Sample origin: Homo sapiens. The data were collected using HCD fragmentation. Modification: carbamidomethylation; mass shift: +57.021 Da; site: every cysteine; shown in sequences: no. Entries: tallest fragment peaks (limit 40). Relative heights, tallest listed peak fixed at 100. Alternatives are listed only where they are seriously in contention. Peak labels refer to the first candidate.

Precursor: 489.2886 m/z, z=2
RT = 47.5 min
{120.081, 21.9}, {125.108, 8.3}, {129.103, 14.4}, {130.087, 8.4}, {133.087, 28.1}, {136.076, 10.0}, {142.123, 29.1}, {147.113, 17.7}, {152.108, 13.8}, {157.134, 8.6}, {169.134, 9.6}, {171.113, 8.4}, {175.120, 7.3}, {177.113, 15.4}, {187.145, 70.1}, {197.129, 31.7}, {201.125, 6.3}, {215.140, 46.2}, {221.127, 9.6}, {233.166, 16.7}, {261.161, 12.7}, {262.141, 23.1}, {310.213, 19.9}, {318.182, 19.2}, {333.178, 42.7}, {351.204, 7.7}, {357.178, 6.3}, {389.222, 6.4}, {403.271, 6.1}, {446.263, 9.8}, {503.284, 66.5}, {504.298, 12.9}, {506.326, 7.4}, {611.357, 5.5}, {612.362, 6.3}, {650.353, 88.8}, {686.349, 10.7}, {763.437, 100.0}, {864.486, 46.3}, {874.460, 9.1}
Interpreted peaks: 120.08 F immonium, 129.10 y1-H2O, 130.09 y1-NH3, 147.11 y1, 171.11 GI internal, 187.15 a2, 197.13 b2-H2O, 215.14 b2, 233.17 LF-CO internal, 261.16 LF internal, 262.14 y2, 310.21 b3-H2O, 318.18 LFG internal, 333.18 y3, 357.18 GIAD internal, 389.22 FGIA internal, 446.26 y4, 503.28 y5, 650.35 y6, 763.44 y7, 864.49 y8
Shortlist:
* LTLFGIADK (prob. 99%)
PTMs: none
Chemical formula: C46H76N10O13
Calculated monoisotopic mass: 976.5593 Da
Matched intensity: 76%
From protein: Histidine--tRNA ligase, mitochondrial (HARS2, P49590)
Position in protein: 310-318
Species: Homo sapiens
Neutral mass: 976.563 Da
Residues whose order the peaks leave open: none